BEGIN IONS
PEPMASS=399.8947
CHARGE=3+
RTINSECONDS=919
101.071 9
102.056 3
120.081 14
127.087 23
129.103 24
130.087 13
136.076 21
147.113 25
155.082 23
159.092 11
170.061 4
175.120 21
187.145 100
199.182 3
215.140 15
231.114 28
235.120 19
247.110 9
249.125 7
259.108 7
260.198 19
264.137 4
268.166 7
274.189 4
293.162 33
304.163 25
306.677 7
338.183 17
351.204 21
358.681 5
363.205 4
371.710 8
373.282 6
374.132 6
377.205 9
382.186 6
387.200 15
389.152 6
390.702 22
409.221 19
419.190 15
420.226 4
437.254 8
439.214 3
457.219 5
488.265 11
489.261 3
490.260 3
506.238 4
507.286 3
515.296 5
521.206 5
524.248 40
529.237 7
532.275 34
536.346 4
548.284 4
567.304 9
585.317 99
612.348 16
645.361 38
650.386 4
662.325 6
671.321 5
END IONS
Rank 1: KYAGQNYIIK
How sure: 99%
Calculated monoisotopic mass: 1196.6554 Da; Matched intensity: 26%; Cleavages seen: 7 of 9; Species: Nitratidesulfovibrio vulgaris; Neutral mass: 1196.662 Da; Order not shown by the fragments: K1-A3
Assignments: 147.113: y1, 260.198: y2, 373.282: y3, 187.145: y3++, 536.346: y4, 650.386: y5, 363.205: b3, 420.226: b4, 548.284: b5, 662.325: b6, 129.103: y1-H2O, 130.087: y1-NH3, 101.071: immonium Q, 136.076: immonium Y
Probably mixed in: GPLLDER/2 at m/z 400.22, with 155.082: b2, 175.120: y1, 268.166: b3, 304.163: y2, 419.190: y3, 532.275: y4, 645.361: y5

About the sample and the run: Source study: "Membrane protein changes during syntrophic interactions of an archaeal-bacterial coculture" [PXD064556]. The study covers Nitratidesulfovibrio vulgaris str. Hildenborough and Methanococcus maripaludis S2. Sample conditions: material: whole cells; medium: CCMA medium, anaerobic, 37 °C; time: stationary phase. The proteins had been digested by trypsin. Data were collected with HCD fragmentation on Orbitrap Exploris 480.